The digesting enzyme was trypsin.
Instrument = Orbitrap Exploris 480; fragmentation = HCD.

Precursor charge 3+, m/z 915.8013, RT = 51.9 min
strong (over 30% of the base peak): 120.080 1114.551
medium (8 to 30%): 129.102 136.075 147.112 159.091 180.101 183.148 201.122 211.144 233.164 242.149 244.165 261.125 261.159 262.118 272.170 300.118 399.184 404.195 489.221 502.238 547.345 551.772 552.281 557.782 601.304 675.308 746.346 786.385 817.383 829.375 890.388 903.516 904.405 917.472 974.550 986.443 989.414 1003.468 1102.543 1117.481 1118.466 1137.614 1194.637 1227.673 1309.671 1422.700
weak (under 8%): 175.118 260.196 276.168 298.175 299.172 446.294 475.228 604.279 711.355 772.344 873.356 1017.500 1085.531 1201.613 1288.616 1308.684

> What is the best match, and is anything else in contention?
IM[Oxidation]NSALDELVVTDTIPLSAAAEAC[Carbamidomethyl]PK (confidence 90%)

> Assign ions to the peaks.
129.102 -> y1-H2O, 147.112 -> y1, 244.165 -> y2, 261.125 -> b2, 298.175 -> int(PLS), 404.195 -> y3, 475.228 -> y4, 557.782 -> y11^2, 604.279 -> y5, 675.308 -> y6, 746.346 -> y7, 817.383 -> y8, 873.356 -> b8-NH3, 890.388 -> b8, 986.443 -> b9-NH3, 1003.468 -> b9, 1017.500 -> y10, 1102.543 -> b10, 1114.551 -> y11, 1201.613 -> b11
Likely co-fragmented peptide: FLFNNGYADQITSVLK, charge 2, m/z 915.48; its peaks: 260.196 -> y2, 261.159 -> b2, 446.294 -> y4, 547.345 -> y5, 903.516 -> y8, 974.550 -> y9, 1137.614 -> y10, 1194.637 -> y11